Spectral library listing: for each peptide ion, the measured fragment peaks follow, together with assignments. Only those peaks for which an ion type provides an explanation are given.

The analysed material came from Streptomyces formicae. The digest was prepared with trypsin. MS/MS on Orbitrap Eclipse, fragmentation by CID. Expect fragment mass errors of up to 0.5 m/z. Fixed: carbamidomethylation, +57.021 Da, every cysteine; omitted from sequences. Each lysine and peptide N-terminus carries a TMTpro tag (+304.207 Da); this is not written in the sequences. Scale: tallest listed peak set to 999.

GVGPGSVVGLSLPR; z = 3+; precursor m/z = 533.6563
272.1 373 y2
371.3 314 y7²⁺
385.2 566 y3
386.3 63 y3 isotope
420.7 792 y8²⁺
429.7 488 b7²⁺
461.2 80 b2
472.3 400 y4
473.3 114 y4 isotope
479.3 999 b8²⁺
498.8 30 b9-H2O²⁺
507.8 556 b9²⁺
564.3 527 b10²⁺
585.4 220 y5
586.3 56 y5 isotope
598.9 171 b11-H2O²⁺
607.9 759 b11²⁺
642.3 731 y6
643.3 198 y6 isotope
655.4 487 b12-H2O²⁺
664.4 83 b12²⁺
741.4 638 y7
742.4 177 y7 isotope
759.4 64 b6
858.5 148 b7
859.5 32 b7 isotope
1014.6 44 b9
Certainty: almost certain, 99%

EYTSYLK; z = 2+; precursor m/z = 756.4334
406.3 72 a1
434.3 526 b1
451.3 634 y1
564.4 573 y2
597.3 368 b2
698.4 297 b3
727.4 362 y3
728.3 120 y3 isotope
747.4 511 precursor-H2O²⁺
785.4 309 b4
814.5 523 y4
915.6 490 y5
930.5 110 b5-H2O
948.4 438 b5
949.4 67 b5 isotope
1061.5 847 b6
1062.6 166 b6 isotope
1078.6 999 y6
1079.6 165 y6 isotope
Certainty: almost certain, 99%

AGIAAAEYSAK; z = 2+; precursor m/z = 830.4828
348.3 68 a1
376.2 303 b1
433.3 266 b2
451.3 426 y1
518.4 197 a3
522.4 334 y2
546.4 705 b3
609.4 555 y3
617.4 570 b4
618.4 40 b4 isotope
688.4 608 b5
759.5 521 b6
760.5 53 b6 isotope
772.5 698 y4
773.7 43 y4 isotope
821.5 352 precursor-H2O²⁺
883.5 66 y5-H2O
888.5 713 b7
889.5 73 b7 isotope
901.5 486 y5
902.4 45 y5 isotope
972.5 690 y6
973.5 76 y6 isotope
1023.5 45 a8
1043.5 633 y7
1044.4 67 y7 isotope
1051.5 535 b8
1052.5 46 b8 isotope
1114.6 999 y8
1115.6 147 y8 isotope
1120.5 62 b9-H2O
1138.5 363 b9
1191.6 265 b10-H2O
1192.5 46 b10-H2O isotope
1209.6 270 b10
1227.6 165 y9
1284.7 677 y10
1285.7 105 y10 isotope
Certainty: almost certain, 99%

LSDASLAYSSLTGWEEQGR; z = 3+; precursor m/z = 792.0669
360.2 105 y3
446.2 81 b6²⁺
481.8 320 y8²⁺ or b7²⁺
489.2 229 y4
563.4 421 b8²⁺
597.8 60 b9-H2O²⁺
606.8 214 b9²⁺
618.3 309 y5
619.3 78 y5 isotope
641.4 250 b10-H2O²⁺
697.8 789 b11-H2O²⁺ or y12-H2O²⁺
706.9 220 y12²⁺ or b11²⁺
757.4 999 b12²⁺
760.3 65 b5-H2O
776.9 415 b13-H2O²⁺
778.4 70 b5
804.3 320 y6
805.3 68 y6 isotope
861.4 890 y7
862.4 230 y7 isotope
878.9 270 b14²⁺
891.5 100 b6
943.4 114 b15²⁺
962.5 858 y8 or b7
1007.9 61 b16²⁺
1063.0 57 b17-H2O²⁺
1072.4 92 b17²⁺
1075.4 101 y9
1100.5 68 b18²⁺
1125.5 177 b8
1126.5 61 b8 isotope
1162.5 65 y10
1212.5 88 b9
1412.7 81 y12
Certainty: almost certain, 99%

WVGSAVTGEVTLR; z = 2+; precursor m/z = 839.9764
463.2 219 a1
488.3 162 y4
491.3 517 b1
562.3 72 a2
590.4 410 b2
647.3 80 b3
674.4 90 y6
734.4 56 b4
775.4 210 y7
787.5 80 b5-H2O
805.5 111 b5
830.9 145 precursor-H2O²⁺
874.5 95 y8
904.5 215 b6
945.5 81 y9
1005.6 145 b7
1032.5 172 y10
1089.6 769 y11
1090.5 144 y11 isotope
1188.6 999 y12
1189.6 109 y12 isotope
1191.6 299 b9
1290.8 127 b10
1504.8 85 b12
Certainty: almost certain, 99%